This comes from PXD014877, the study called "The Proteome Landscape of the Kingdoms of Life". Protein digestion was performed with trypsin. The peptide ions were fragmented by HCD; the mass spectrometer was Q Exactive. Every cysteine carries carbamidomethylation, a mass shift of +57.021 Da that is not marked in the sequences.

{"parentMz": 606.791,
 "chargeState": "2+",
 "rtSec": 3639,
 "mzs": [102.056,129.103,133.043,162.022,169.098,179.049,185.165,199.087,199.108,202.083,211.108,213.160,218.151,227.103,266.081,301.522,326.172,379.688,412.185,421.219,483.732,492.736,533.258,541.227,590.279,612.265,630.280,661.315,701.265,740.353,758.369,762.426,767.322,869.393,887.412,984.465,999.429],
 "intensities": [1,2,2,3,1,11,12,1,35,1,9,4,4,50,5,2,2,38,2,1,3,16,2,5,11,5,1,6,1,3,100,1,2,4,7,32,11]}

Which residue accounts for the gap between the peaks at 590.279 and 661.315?
Gap: 71.036 | Match: alanine (A) | Residue mass: 71.037

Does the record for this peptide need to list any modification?
Yes, as follows: acetylation on the N-terminus.

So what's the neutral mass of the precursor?
By the relation M = (m/z − 1.00728) × 2, M is 1211.567 Da.

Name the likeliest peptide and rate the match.
[Acetyl]-SVPEPAGGEEAK
Confidence: secure

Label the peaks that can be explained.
{"y2": 218.151, "y5": 533.258, "y6": 590.279, "y7": 661.315, "y8": 758.369, "y8^2+": 379.688, "y9": 887.412, "y10": 984.465, "y10^2+": 492.736, "b3": 326.172, "y1-18": 129.103, "y8-18": 740.353, "y10-18^2+": 483.732, "b2-18": 211.108, "a1": 102.056, "int PA": 169.098, "int PE-28": 199.108, "int PE": 227.103, "int PAGGE": 412.185, "int PAGGEE": 541.227}